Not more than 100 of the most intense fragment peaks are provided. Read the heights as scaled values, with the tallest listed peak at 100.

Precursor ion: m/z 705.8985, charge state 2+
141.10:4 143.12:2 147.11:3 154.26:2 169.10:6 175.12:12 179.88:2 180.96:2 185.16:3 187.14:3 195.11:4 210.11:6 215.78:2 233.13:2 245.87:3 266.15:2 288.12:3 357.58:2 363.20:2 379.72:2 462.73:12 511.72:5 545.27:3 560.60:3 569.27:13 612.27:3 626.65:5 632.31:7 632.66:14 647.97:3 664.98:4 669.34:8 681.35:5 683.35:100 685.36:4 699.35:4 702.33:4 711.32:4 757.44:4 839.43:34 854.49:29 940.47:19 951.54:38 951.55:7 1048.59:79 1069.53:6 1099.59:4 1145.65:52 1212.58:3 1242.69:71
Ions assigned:
y1 +R 175.12
y7 757.44
y8 +P 854.49
y9 +P 951.54
y10 +P 1048.59
y11 +P 1145.65
y12 +P 1242.69
b2 +AP 169.10
b3 +P 266.15
b4 +P 363.20
a2 141.10
internal PP 195.11
Matches: {"APPPPPPPPPPPPR": "99%"}
Mods: none | Precursor mass error: +0.3 ppm | Explained intensity: 49% | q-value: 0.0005 | Protein's organism: Homo sapiens | Residues whose order the peaks leave open: A1-P2

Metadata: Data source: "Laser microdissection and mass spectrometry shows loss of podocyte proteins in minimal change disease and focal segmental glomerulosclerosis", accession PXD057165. Taxonomy: Homo sapiens. The sample: material: kidney glomeruli (laser-microdissected, FFPE biopsy); clinical group: membranous nephropathy. The peptides come from proteins digested with trypsin. Spectra from Q Exactive.